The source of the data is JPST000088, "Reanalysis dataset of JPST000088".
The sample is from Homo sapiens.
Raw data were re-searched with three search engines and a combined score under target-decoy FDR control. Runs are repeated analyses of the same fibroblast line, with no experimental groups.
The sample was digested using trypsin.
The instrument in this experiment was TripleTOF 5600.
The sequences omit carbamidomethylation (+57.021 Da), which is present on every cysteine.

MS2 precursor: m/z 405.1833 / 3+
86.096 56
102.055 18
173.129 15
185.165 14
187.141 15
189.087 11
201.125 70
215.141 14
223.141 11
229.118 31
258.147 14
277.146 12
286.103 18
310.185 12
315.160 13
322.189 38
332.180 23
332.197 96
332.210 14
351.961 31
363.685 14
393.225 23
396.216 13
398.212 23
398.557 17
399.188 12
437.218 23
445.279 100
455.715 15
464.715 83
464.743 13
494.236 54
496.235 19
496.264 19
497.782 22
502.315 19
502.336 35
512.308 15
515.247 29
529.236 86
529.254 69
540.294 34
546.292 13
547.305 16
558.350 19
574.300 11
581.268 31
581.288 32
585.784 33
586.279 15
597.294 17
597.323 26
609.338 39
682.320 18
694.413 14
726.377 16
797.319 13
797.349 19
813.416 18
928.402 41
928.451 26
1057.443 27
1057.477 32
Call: DITSDTSGDFR
Confidence in the match: 99%
Other candidates: nothing close
Calculated mass: 1212.5259 Da; Precursor mass error: +1.8 ppm; Intensity explained: 20%; Cleavages seen: 7 of 10; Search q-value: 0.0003; From protein: Annexin A1 (ANXA1, P04083); Residues: 167-177; Taxon: Homo sapiens; Observed mass: 1212.528 Da
Identified fragments:
| m/z | ion |
|---|---|
| 201.125 | a2 |
| 86.096 | immonium L/I |
| 494.236 | y4 |
| 322.189 | y2 |
| 581.268 | y5 |
| 229.118 | b2 |
| 437.218 | y3 |
| 797.349 | y7 |
| 682.320 | y6 |
| 399.188 | b4-H2O |